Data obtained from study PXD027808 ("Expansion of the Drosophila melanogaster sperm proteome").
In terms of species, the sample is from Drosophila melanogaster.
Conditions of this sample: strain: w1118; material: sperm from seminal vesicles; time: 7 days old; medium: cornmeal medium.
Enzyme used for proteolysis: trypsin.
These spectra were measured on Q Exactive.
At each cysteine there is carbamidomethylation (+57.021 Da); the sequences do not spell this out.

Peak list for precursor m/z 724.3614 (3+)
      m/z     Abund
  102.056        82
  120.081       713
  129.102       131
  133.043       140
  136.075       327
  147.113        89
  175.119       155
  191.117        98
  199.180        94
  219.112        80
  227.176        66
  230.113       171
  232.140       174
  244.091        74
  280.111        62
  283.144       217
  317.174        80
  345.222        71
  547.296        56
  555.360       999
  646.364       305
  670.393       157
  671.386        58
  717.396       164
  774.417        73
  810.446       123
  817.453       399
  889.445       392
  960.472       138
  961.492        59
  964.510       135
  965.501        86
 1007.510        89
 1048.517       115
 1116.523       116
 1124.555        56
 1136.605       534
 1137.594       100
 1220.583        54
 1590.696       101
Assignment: RNLYVAGDASCFFDPLLGR, probability 0.99
Theoretical neutral mass: 2170.0630 Da
Matched intensity: 66%
Order not fixed by the main ion series: R1-Y4, P15-L16
Explained peaks: 120.081: imm. F, 133.043: imm. C(cam), 136.075: imm. Y, 175.119: y1, 199.180: int LL-CO, 227.176: int LL, 232.140: y2, 244.091: int AGD, 345.222: y3, 547.296: b4, 555.360: y5, 646.364: b5, 670.393: y6, 717.396: b6, 774.417: b7, 817.453: y7, 889.445: b8, 960.472: b9, 964.510: y8, 1124.555: y9